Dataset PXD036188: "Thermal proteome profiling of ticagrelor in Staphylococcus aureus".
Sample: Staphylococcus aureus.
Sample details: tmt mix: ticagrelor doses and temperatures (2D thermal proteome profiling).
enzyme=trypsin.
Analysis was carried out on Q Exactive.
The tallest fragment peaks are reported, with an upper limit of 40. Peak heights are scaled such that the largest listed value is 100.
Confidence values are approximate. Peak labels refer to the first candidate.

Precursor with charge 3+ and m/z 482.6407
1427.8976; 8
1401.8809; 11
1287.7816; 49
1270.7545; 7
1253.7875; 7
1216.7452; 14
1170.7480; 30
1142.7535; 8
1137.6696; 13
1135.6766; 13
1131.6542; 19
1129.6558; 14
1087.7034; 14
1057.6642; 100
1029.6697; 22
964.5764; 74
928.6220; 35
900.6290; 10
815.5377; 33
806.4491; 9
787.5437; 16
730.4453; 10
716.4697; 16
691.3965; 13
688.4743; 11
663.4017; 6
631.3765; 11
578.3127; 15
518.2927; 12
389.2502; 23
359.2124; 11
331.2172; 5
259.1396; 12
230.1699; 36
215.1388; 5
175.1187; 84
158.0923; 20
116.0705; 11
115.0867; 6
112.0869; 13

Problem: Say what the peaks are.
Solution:
y1: 175.1187
y3: 389.2502
y4: 518.2927
y5: 631.3765
y6: 730.4453
y7: 1087.7034
b1: 359.2124
b2: 716.4697
b3: 815.5377
b4: 928.6220
b5: 1057.6642
b6: 1170.7480
y1-NH3: 158.0923
y2-NH3: 259.1396
b7-H2O: 1253.7875
a1: 331.2172
a2: 688.4743
a3: 787.5437
a4: 900.6290
a5: 1029.6697
a6: 1142.7535
int. LT: 215.1388
imm(R-NH3): 112.0869
tag ion: 230.1699

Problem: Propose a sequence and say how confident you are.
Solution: (tmt)-EK(tmt)VIELTR
Certainty: 99%

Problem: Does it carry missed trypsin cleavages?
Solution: 1 (after K2).

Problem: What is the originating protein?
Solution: Probable tRNA sulfurtransferase (thiI, Q931P5), residues 221 to 228.

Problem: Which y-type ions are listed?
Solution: y1, y3, y4, y5, y6 and y7.